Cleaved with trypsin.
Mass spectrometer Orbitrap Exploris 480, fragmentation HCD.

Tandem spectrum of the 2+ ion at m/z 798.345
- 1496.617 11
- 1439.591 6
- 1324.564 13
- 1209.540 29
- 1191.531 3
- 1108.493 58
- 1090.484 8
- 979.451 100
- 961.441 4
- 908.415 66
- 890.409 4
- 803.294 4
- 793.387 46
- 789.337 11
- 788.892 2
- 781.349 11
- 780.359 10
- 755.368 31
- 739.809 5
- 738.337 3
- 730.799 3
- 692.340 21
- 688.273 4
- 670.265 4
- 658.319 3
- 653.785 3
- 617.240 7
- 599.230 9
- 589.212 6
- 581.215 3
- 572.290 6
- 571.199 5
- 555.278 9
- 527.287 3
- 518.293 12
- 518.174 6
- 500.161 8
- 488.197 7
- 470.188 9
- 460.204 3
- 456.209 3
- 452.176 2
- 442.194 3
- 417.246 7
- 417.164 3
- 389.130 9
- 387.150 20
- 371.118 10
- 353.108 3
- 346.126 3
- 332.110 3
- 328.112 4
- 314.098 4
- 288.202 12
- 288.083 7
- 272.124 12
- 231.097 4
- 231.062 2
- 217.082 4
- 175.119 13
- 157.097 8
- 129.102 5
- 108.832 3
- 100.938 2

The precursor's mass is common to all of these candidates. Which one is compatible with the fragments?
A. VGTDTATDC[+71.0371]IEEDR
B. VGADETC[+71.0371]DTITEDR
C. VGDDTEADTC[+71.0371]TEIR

The answer is C. Matched ions (b and y): 4 for A, 4 for B and 19 for C.

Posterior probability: 90%
Peak annotations:
129.102 a_2
157.097 b_2
175.119 y_1
217.082 DT internal
231.062 DD internal
231.097 TE internal
272.124 b_3
288.083 GDD internal
288.202 y_2
314.098 DDT-H2O internal
328.112 DTE-H2O internal
332.110 DDT internal
346.126 DTE internal
387.150 b_4
389.130 GDDT internal
417.164 DTEA internal
417.246 y_3
460.204 a_5
470.188 b_5-H2O
488.197 b_5
518.293 y_4
599.230 b_6-H2O
617.240 b_6
653.785 y_11-H2O^2+
670.265 b_7-H2O
688.273 b_7
692.340 y_5
739.809 y_13-H2O^2+
789.337 prec-H2O^2+
793.387 y_6
890.409 y_7-H2O
908.415 y_7
961.441 y_8-H2O
979.451 y_8
1090.484 y_9-H2O
1108.493 y_9
1191.531 y_10-H2O
1209.540 y_10
1324.564 y_11
1439.591 y_12
1496.617 y_13